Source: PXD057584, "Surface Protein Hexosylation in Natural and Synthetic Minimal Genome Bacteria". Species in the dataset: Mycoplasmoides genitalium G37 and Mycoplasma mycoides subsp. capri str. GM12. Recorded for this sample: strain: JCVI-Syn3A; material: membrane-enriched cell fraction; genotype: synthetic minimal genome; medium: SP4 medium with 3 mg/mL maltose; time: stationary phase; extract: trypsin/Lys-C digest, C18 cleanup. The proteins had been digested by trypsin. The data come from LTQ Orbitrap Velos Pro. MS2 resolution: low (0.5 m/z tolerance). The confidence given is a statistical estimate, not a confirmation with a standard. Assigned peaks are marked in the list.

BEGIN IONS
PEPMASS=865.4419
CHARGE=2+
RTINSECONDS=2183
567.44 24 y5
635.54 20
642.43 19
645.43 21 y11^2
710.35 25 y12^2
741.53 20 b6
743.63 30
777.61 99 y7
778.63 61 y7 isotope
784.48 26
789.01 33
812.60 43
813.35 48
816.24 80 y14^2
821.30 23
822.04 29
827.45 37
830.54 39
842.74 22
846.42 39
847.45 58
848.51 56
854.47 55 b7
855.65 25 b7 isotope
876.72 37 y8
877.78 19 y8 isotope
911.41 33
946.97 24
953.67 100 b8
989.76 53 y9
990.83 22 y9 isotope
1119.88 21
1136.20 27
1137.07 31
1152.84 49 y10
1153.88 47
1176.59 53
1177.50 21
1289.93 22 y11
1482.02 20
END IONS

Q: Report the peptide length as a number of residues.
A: The peptide has 15 residues.

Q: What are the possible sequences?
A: {"VPDEHYIVPIGEAYK": "99%"}

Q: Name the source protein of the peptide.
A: Pyruvate dehydrogenase E1 component subunit beta (pdhB, A0AAE2EIP0, Mycoplasma mycoides), residues 184 to 198.